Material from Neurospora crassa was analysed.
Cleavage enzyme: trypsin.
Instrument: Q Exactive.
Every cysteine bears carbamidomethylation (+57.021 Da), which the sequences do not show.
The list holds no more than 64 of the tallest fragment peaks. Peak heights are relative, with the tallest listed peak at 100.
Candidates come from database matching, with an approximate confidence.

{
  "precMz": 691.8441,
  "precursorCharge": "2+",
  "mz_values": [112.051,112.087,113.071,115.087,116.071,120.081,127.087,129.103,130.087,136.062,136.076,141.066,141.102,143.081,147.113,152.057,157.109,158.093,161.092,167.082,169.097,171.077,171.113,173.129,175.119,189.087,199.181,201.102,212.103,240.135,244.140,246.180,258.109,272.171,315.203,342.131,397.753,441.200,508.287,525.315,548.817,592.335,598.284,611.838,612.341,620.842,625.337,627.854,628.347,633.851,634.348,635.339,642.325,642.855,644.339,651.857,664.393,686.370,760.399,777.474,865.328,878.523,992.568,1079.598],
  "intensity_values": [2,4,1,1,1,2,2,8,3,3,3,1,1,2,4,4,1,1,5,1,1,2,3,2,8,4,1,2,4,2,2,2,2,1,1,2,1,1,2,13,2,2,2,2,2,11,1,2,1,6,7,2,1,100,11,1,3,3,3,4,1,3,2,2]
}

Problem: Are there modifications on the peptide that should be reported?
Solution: Yes, the peptide has phosphorylation on S11.

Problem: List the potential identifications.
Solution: TSSNTLRPAIS(ph)R 0.99

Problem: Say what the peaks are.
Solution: R-NH3 immonium = 112.087 | internal PA-CO = 141.102 | y1-H2O = 157.109 | y1-NH3 = 158.093 | a2 = 161.092 | internal PA = 169.097 | b2-H2O = 171.077 | y1 = 175.119 | b2 = 189.087 | y2-H3PO4 = 244.140 | b3-H2O = 258.109 | y7-H3PO4++ = 397.753 | y5-H3PO4 = 525.315 | y10-H3PO4++ = 548.817 | y11-H3PO4++ = 592.335 | prec-H3PO4++ = 642.855 | b7 = 760.399

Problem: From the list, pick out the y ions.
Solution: y1.

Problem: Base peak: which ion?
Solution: The identity of the m/z 642.855 peak is prec-H3PO4++: the whole peptide after loss of phosphoric acid.

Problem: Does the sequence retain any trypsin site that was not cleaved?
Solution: Zero.

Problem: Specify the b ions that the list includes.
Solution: b2 and b7.